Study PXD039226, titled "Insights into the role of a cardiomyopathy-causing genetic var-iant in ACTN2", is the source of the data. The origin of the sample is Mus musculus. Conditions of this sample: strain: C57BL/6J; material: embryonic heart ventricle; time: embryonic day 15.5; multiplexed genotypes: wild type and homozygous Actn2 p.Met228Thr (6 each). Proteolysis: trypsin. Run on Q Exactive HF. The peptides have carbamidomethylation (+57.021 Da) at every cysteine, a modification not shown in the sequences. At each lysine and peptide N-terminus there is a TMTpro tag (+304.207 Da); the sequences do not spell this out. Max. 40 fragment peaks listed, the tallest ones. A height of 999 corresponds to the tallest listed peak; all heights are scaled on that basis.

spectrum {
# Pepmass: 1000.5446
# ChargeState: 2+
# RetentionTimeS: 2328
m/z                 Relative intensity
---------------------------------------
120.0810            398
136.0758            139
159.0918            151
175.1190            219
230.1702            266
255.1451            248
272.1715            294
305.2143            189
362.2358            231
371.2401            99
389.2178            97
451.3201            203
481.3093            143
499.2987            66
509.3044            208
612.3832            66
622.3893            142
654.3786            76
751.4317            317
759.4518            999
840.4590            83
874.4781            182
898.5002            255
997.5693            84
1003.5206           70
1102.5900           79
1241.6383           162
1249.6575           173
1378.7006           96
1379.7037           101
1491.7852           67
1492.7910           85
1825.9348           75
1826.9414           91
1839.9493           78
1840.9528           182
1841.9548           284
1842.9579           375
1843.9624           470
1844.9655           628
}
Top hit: GFLEFVEDFIQVPR [very high]
PTMs: only the fixed ones
Molecular formula: C89[13C]7H143N19[15N]2O25
Calculated monoisotopic mass: 1999.0740 Da
Precursor mass error: +0.3 ppm
Share of listed intensity explained: 62%
Bond coverage: 13 of 13
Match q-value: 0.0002
Protein's organism: Mus musculus
Measured neutral mass: 1999.075 Da
Residues whose order the peaks leave open: none
Peak labels:
ion	m/z
y6+	759.4518
immonium F	120.0810
b4+	751.4317
y2+	272.1715
b5+	898.5002
y2-NH3+	255.1451
b1+	362.2358
y1+	175.1190
b2+	509.3044
whole tag	305.2143
y7+	874.4781
y10+	1249.6575
b8+	1241.6383
a2+	481.3093
b3+	622.3893
y11+ iso1	1379.7037
y3+	371.2401
FIQ internal	389.2178
y11+	1378.7006
y12+ iso1	1492.7910
b6+	997.5693
y9+	1102.5900
y8+	1003.5206
y12+	1491.7852
y5+	612.3832
y4+	499.2987